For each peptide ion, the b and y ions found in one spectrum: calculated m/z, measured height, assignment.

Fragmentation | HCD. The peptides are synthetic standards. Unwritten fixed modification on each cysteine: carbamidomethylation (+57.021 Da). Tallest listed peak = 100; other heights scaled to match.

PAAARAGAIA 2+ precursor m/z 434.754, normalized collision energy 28
BEGIN PEAKS
169.097 -> I=39 b2
203.139 -> I=10 y2
240.134 -> I=10 b3
269.658 -> I=1 b6^2
298.169 -> I=3 b7^2
311.171 -> I=2 b4
333.688 -> I=52 b8^2
390.230 -> I=64 b9^2
467.272 -> I=3 b5
538.310 -> I=1 b6
558.336 -> I=5 y6
595.331 -> I=4 b7
629.373 -> I=18 y7
666.368 -> I=82 b8
700.410 -> I=100 y8
771.447 -> I=83 y9
779.452 -> I=16 b9
END PEAKS

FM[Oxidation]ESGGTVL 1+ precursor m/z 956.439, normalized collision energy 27
BEGIN PEAKS
231.170 -> I=8 y2
295.111 -> I=97 b2
424.154 -> I=100 b3
446.261 -> I=5 y5
511.186 -> I=79 b4
533.293 -> I=17 y6
568.207 -> I=30 b5
625.229 -> I=41 b6
726.276 -> I=81 b7
809.371 -> I=5 y8
825.345 -> I=67 b8
END PEAKS

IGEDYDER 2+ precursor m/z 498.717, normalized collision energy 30
BEGIN PEAKS
171.113 -> I=16 b2
175.119 -> I=4 y1
291.630 -> I=1 y4^2
300.155 -> I=4 b3
304.162 -> I=25 y2
415.182 -> I=2 b4
419.188 -> I=7 y3
582.252 -> I=15 y4
697.279 -> I=23 y5
826.321 -> I=22 y6
883.343 -> I=100 y7
END PEAKS